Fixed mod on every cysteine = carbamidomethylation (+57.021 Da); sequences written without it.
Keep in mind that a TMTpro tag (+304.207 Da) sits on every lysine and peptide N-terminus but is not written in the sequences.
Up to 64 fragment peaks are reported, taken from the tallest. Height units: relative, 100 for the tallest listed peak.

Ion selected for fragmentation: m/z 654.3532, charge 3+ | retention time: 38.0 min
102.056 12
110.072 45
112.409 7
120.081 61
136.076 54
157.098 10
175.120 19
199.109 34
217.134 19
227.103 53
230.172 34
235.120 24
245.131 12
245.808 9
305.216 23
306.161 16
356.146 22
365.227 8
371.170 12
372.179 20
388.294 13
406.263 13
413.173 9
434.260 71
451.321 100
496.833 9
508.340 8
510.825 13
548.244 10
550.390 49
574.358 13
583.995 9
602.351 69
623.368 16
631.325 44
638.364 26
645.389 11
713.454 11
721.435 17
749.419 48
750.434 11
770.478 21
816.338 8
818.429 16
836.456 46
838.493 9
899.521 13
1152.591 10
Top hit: EPAFSPEEGYVK [high, 90%]
Modified residues: only the fixed ones; Chemical formula: C78[13C]14H139N15[15N]4O27; Error: -3.1 ppm; Matched intensity: 60%; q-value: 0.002; Source protein: Echinoderm microtubule-associated protein-like 1 (Eml1, Q05BC3); Species: Mus musculus; Observed mass: 1960.038 Da; Order not shown by the fragments: P2-A3, P6-E7
Peaks accounted for:
imm(E) 102.056
imm(F) 120.081
imm(Y) 136.076
internal-PE-CO 199.109
internal-PE 227.103
cleaved tag 305.216
internal-PEE 356.146
a1 406.263
b1 434.260
y1 451.321
y2 550.390
a3 574.358
b3 602.351
y3 713.454
b4 749.419
y4 770.478
b5 836.456
y5 899.521

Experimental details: Sample origin: Mus musculus. Sample details: material: medial prefrontal cortex. Protease for the digest: trypsin. The spectra were recorded on Orbitrap Fusion Lumos.